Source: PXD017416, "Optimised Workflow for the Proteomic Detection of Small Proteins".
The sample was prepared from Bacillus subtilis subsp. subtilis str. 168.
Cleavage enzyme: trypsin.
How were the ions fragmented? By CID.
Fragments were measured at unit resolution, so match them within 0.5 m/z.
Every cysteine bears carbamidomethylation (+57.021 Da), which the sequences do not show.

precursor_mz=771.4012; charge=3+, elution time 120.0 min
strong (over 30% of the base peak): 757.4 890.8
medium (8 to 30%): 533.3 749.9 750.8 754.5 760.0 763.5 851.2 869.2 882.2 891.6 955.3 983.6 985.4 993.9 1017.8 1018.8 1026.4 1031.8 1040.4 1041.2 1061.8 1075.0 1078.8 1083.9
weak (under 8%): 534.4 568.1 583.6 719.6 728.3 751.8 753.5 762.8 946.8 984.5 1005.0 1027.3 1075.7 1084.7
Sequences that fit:
1) (+43.01)-LGLGLDYSRERFTLDEGLSK, 0.80
2) something unlisted, 0.20
Precursor neutral mass: 2311.182 Da
Peak identities: 533.3 = y5; 583.6 = y10^2; 851.2 = y14^2; 993.9 = y17^2 +GLD; 1078.8 = y19^2 +GL; 719.6 = y19^3; 890.8 = b15^2; 955.3 = b16^2 +E; 983.6 = b17^2 +G; 1040.4 = b18^2 +L; 1083.9 = b19^2 +S; 757.4 = b7-18; 534.4 = y5 isotope